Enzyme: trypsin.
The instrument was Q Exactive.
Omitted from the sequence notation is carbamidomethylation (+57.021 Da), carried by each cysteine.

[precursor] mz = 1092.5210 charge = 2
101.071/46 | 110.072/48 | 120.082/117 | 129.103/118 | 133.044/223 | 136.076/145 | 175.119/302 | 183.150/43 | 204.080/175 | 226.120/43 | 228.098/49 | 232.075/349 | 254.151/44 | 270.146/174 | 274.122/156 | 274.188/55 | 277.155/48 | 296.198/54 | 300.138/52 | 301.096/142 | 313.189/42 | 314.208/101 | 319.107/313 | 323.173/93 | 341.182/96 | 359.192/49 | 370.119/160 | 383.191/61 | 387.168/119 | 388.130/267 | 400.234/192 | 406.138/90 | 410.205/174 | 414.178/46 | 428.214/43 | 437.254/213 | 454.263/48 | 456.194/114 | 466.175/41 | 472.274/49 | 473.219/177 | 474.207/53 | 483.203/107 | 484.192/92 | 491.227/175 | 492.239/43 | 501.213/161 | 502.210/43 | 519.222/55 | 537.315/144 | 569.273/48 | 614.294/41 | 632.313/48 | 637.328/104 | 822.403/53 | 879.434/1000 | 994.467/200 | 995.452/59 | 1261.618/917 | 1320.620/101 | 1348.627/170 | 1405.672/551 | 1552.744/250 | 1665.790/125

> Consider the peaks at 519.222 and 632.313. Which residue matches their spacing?
Between the peaks lies a gap of 113.091, matching leucine or isoleucine (L/I), for which the residue mass is 113.084.

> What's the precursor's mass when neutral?
2183.027 Da = 2 × (m/z − 1.00728).

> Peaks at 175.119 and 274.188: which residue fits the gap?
That is a gap of 99.069, so it matches valine (V) (residue mass 99.068).

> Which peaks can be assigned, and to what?
mz,ion
175.119,y_1 +R
274.188,y_2 +V
437.254,y_3 +Y
637.328,y_5 +AE
822.403,y_7 +GQ
879.434,y_8 +G
994.467,y_9 +D
1261.618,y_12 +PGL
1348.627,y_13 +S
1405.672,y_14 +G
1552.744,y_15 +F
232.075,b_2 +CA
319.107,b_3 +S
406.138,b_4 +S
519.222,b_5 +L
632.313,b_6 +L
301.096,b_3-18
388.130,b_4-18
501.213,b_5-18
614.294,b_6-18
133.044,a_1
204.080,a_2
491.227,a_5
296.198,internal-SLL-18
314.208,internal-SLL
359.192,internal-ASSL
383.191,internal-PGLD
101.071,imm Q
120.082,imm F
136.076,imm Y

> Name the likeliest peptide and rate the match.
CASSLLFGSPGLDGGQAEYVR (confidence 99%)

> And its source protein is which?
S-(Hydroxymethyl)glutathione dehydrogenase (NCU00028, U9WGL1), residues 111 to 131.

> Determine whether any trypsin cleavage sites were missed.
Zero missed sites.

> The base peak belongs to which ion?
m/z 879.434 represents y_8, namely the last 8 residues (GGQAEYVR), charge 1+.